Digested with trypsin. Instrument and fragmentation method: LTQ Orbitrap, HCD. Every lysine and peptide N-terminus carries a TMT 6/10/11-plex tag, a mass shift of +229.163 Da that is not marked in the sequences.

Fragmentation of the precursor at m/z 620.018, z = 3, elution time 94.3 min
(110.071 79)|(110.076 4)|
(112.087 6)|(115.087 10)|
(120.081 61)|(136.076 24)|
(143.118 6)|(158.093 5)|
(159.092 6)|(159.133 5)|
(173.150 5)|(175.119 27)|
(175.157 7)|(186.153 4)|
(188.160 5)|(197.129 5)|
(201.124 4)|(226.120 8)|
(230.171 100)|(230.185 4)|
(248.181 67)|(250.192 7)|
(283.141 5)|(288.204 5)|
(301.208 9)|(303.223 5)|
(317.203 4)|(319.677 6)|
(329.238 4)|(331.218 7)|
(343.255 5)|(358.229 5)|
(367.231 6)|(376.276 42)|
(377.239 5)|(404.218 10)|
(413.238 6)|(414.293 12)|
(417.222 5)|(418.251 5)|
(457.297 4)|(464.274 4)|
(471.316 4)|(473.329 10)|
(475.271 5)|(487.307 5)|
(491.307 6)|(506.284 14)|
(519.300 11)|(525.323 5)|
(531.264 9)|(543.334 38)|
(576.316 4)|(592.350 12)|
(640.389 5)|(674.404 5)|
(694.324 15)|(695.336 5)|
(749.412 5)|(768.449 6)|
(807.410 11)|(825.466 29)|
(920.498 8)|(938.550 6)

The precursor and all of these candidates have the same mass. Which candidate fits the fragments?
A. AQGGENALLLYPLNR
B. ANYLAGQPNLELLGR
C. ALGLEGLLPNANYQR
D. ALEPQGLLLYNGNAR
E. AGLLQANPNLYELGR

Option: D; peptide: ALEPQGLLLYNGNAR.

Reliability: 99%
What each peak is:
112.087	R-17 immonium
136.076	Y immonium
158.093	y1-17
175.119	y1
230.171	intact tag
283.141	int. PQG
301.208	b1
414.293	b2
417.222	y4
525.323	b3-18
531.264	y5
543.334	b3
640.389	b4
694.324	y6
768.449	b5
807.410	y7
825.466	b6
920.498	y8
938.550	b7